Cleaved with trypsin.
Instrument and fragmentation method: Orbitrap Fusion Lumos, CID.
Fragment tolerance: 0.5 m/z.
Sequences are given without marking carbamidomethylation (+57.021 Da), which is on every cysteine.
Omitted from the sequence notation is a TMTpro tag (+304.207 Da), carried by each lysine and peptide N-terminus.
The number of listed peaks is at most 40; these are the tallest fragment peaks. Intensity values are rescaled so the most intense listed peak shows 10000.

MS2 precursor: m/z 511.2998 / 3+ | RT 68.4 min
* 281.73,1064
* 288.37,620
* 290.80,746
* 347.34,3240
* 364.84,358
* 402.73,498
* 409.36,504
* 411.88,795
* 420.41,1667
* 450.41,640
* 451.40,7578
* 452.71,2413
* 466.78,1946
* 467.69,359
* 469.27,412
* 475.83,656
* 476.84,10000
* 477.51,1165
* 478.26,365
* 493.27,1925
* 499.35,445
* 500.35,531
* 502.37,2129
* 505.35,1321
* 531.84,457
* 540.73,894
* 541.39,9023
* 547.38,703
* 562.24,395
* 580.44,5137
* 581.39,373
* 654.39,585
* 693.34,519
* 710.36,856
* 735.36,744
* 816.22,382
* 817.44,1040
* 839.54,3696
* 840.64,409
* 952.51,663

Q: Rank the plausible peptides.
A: EIYELEK, firm

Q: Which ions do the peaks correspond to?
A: 290.80 y2²⁺; 347.34 y3²⁺; 420.41 b4²⁺; 451.40 y1; 476.84 b5²⁺; 493.27 y5²⁺; 505.35 precursor-H2O³⁺; 541.39 b6²⁺; 547.38 b2; 580.44 y2; 581.39 y2 13C; 710.36 b3; 839.54 b4; 840.64 b4 13C; 952.51 b5

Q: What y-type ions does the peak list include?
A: y1, y2, y3 and y5.

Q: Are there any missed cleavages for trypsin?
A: Count: 0.

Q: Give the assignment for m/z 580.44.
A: The peak at m/z 580.44 is assigned to y2, which represents the last 2 residues (EK), charge 1+.

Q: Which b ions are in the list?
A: b2, b3, b4, b5 and b6.